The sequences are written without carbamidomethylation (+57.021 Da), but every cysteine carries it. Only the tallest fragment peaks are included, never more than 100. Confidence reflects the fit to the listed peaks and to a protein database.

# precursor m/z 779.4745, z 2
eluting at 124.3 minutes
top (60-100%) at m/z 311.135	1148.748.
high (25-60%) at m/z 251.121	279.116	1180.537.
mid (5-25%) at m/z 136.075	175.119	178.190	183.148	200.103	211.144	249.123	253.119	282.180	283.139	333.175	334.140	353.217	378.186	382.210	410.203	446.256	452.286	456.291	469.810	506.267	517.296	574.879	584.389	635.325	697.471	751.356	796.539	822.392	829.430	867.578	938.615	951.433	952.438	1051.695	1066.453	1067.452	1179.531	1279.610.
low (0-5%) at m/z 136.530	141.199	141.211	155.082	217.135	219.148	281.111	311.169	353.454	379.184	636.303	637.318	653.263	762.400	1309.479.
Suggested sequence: [-17.0265]-QAQVPLAAVIKPLAR
Certainty: almost certain
Modified residues: cyclisation to pyroglutamate on the N-terminus
Molecular formula: C72H124N20O18
Monoisotopic mass: 1556.9402 Da
Precursor mass error: -3.7 ppm
Bonds covered: 10 of 14
Protein: Protein transport protein Sec24C (SEC24C, P53992)
Position in protein: 390-404
Species: Homo sapiens
Labelled peaks:
155.08 a2
175.12 y1
183.15 int PL-CO
200.10 int AQ
211.14 int PL
282.18 int PLA
283.14 a3
311.14 b3
353.22 int PLAA
382.21 a4
410.20 b4
452.29 int PLAAV
456.29 y4
469.81 y9++
574.88 y11++
584.39 y5
697.47 y6
796.54 y7
867.58 y8
938.62 y9
1051.70 y10
1148.75 y11

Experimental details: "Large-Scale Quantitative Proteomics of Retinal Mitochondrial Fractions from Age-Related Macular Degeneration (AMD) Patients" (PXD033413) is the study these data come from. The sample was taken from Homo sapiens. Recorded for this sample: material: retinal pigment epithelium, organelle-enriched fraction; clinical group: no AMD (Minnesota Grading System stage 1). Digestion enzyme: trypsin. Instrument used: Orbitrap Fusion Lumos.